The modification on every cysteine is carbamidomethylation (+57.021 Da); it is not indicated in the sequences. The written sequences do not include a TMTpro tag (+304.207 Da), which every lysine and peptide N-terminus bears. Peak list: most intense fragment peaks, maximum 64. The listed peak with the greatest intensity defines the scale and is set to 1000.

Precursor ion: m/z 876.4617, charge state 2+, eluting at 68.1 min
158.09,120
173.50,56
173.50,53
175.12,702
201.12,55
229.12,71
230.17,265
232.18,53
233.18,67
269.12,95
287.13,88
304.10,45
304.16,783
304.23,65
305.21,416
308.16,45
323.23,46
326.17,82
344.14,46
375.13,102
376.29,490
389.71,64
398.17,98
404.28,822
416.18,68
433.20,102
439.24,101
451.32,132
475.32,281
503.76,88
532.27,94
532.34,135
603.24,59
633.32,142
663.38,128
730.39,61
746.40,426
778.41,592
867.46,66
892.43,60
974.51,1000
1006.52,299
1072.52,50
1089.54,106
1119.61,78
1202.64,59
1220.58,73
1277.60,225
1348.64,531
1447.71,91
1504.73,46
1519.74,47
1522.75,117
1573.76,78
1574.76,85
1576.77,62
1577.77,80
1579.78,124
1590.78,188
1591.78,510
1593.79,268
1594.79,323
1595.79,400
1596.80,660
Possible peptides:
- VAGMDVELTVEER (confident)
Modifications: only the fixed ones; Elemental formula: C68[13C]7H127N17[15N]2O26S; Precursor mass error: -0.4 ppm; Share of listed intensity explained: 64%; Bond coverage: 11 of 12; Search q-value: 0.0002; Species: Rattus norvegicus; Observed mass: 1750.909 Da
Fragment matches: 175.12 -> y1+, 304.16 -> y2+, 433.20 -> y3+, 532.27 -> y4+, 633.32 -> y5+, 746.40 -> y6+, 974.51 -> y8+, 1089.54 -> y9+, 1220.58 -> y10+, 1277.60 -> y11+, 1348.64 -> y12+, 404.28 -> b1+, 475.32 -> b2+, 532.34 -> b3+, 663.38 -> b4+, 778.41 -> b5+, 1006.52 -> b7+, 1119.61 -> b8+, 158.09 -> y1-NH3+, 287.13 -> y2-NH3+, 416.18 -> y3-NH3+, 1072.52 -> y9-NH3+, 1202.64 -> b9-H2O+, 376.29 -> a1+, 867.46 -> prec-H2O++, 201.12 -> TV internal, 229.12 -> VE internal, 304.10 -> GMD internal, 344.14 -> DVE internal, 375.13 -> AGMD internal, 305.21 -> cleaved tag

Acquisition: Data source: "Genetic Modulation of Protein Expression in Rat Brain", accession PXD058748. Organism: Rattus norvegicus. The sample: material: whole brain. Digestion was done with trypsin. Instrument = Orbitrap Fusion; fragmentation = HCD.